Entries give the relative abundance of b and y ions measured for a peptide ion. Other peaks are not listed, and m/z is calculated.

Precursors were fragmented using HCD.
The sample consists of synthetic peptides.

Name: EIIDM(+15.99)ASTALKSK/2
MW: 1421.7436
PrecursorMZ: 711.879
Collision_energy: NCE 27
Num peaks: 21
147.1128 8 y1
234.1448 31 y2
243.1339 52 b2
356.2180 11 b3
362.2398 26 y3
471.2449 11 b4
475.3239 9 y4
476.7602 14 y9^2+
534.2737 31 y10^2+
546.3610 11 y5
590.8157 100 y11^2+
618.2803 3 b5
647.4086 9 y6
689.3174 3 b6
734.4407 28 y7
805.4778 38 y8
948.4343 3 b9
952.5132 27 y9
1061.5183 4 b10
1067.5402 69 y10
1180.6241 29 y11

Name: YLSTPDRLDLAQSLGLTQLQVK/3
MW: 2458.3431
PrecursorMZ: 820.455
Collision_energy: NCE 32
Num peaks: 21
147.1128 27 y1
246.1812 16 y2
277.1547 43 b2
374.2398 20 y3
465.2344 7 b4
487.3239 19 y4
531.2667 7 b9^2+
615.3824 10 y5
623.3273 7 b11^2+
716.4301 46 y6
829.5142 22 y7
886.5356 100 y8
998.0653 20 y18^2+
999.6197 23 y9
1061.5262 34 b9
1086.6517 40 y10
1092.1051 60 y20^2+
1174.6102 21 b10
1245.6473 45 b11
1285.7474 8 y12
1373.7059 14 b12

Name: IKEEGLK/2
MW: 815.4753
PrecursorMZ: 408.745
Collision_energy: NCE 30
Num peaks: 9
147.1128 83 y1
242.1863 7 b2
260.1969 7 y2
317.2183 16 y3
352.2029 28 y6^2+
446.2609 15 y4
557.2930 32 b5
575.3035 100 y5
703.3985 85 y6

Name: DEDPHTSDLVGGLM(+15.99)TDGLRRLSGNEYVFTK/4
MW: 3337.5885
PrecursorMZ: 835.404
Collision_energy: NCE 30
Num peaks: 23
147.1128 77 y1
245.0768 40 b2
248.1605 74 y2
360.1038 30 b3
395.2289 32 y3
547.3020 100 y14^3+
594.2155 31 b5
657.3461 11 y11^2+
657.3607 11 y5
668.3387 9 y17^3+
695.2631 22 b6
744.0477 18 y20^3+
786.4033 13 y6
814.7652 22 y22^3+
853.1075 23 y23^3+
882.1182 46 y24^3+
915.8007 60 y25^3+
928.4867 13 y16^2+
949.1068 13 b26^3+
961.4870 26 y26^3+
982.1296 18 b27^3+
1058.5464 40 y18^2+
1115.5679 20 y20^2+

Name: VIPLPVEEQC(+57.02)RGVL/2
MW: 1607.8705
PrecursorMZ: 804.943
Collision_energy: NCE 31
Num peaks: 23
132.1019 1 y1
213.1598 20 b2
231.1703 1 y2
310.2125 16 b3
423.2966 2 b4
444.2929 2 y4
495.7373 1 y8^2+
520.3494 1 b5
545.2715 1 y9^2+
593.7979 96 y10^2+
604.3235 5 y5
650.3399 7 y11^2+
689.8610 1 b12^2+
698.8663 13 y12^2+
732.3821 8 y6
755.4083 2 y13^2+
861.4247 13 y7
990.4673 28 y8
1089.5358 10 y9
1186.5885 100 y10
1299.6726 5 y11
1378.7147 1 b12
1396.7253 31 y12

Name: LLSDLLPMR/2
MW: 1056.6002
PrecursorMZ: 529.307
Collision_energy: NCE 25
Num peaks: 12
175.1190 6 y1
227.1754 37 b2
314.2074 5 b3
403.2122 27 y3
429.2344 8 b4
516.2963 19 y4
542.3184 6 b5
629.3803 10 y5
655.4025 5 b6
744.4073 9 y6
831.4393 100 y7
944.5234 8 y8

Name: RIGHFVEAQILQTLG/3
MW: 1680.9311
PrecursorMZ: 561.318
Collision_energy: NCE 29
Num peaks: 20
189.1234 12 y2
232.6400 1 b4^2+
290.1711 5 y3
306.1743 5 b5^2+
355.7085 4 b6^2+
420.2298 8 b7^2+
455.7483 7 b8^2+
464.2728 12 b4
519.7776 100 b9^2+
576.3196 83 b10^2+
611.3412 2 b5
632.8617 24 b11^2+
696.8909 12 b12^2+
710.4097 4 b6
747.4148 12 b13^2+
839.4523 2 b7
910.4894 3 b8
1038.5480 11 b9
1151.6320 8 b10
1264.7161 5 b11

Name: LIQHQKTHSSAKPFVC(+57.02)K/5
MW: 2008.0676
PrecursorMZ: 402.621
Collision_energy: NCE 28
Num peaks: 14
147.1128 25 y1
307.1435 34 y2
325.6702 90 y5^2+
387.5342 22 y10^3+
387.5439 22 b10^3+
406.2119 21 y3
468.7522 17 y8^2+
506.6013 18 y13^3+
512.2682 27 y9^2+
552.2876 100 y14^3+
553.2803 47 y4
580.7977 22 y10^2+
580.8122 22 b10^2+
650.3331 48 y5

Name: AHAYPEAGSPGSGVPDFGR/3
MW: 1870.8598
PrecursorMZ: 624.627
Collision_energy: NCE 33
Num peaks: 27
175.1190 7 y1
209.1033 14 b2
232.1404 1 y2
280.1404 24 b3
296.1479 16 y5^2+
335.1532 2 b6^2+
370.6718 4 b7^2+
379.2088 41 y3
399.1825 4 b8^2+
443.2037 25 b4
494.2358 8 y4
494.7460 19 y10^2+
538.2620 1 y11^2+
540.2565 1 b5
591.2885 100 y5
669.2991 12 b6
690.3569 6 y6
740.3362 7 b7
747.3784 18 y7
797.3577 12 b8
834.4105 14 y8
884.3897 24 b9
891.4319 28 y9
988.4847 25 y10
1038.4640 1 b11
1182.5175 6 b13
1281.5858 1 b14

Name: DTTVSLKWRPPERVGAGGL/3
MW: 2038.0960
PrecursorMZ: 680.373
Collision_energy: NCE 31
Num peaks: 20
132.1019 2 y1
189.1234 1 y2
217.0819 8 b2
318.1296 5 b3
417.1980 2 b4
476.7642 2 y10^2+
504.2300 1 b5
544.2984 5 b9^2+
554.8147 4 y11^2+
629.3729 1 y7
647.8544 17 y12^2+
711.9019 23 y13^2+
768.4439 21 y14^2+
811.9599 100 y15^2+
833.4572 1 b14^2+
855.4683 2 y9
861.4941 38 y16^2+
912.0179 39 y17^2+
931.4883 1 b8
952.5211 8 y10

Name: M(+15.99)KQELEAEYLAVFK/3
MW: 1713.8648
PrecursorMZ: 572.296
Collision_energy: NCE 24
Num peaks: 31
147.1128 8 y1
267.1230 2 b4^2+
276.1376 4 b2
294.1812 23 y2
323.6651 18 b5^2+
370.7207 12 y6^2+
388.1864 45 b6^2+
393.2496 19 y3
404.1962 2 b3
423.7049 30 b7^2+
435.2420 1 y7^2+
464.2867 45 y4
470.7606 17 y8^2+
488.2262 25 b8^2+
533.2388 30 b4
535.2819 1 y9^2+
569.7579 17 b9^2+
577.3708 51 y5
626.2999 6 b10^2+
646.3229 31 b5
661.8185 6 b11^2+
711.3527 8 b12^2+
720.3745 11 y12^2+
740.4341 100 y6
775.3655 34 b6
846.4026 17 b7
869.4767 61 y7
940.5139 59 y8
975.4452 23 b8
1069.5564 23 y9
1138.5085 5 b9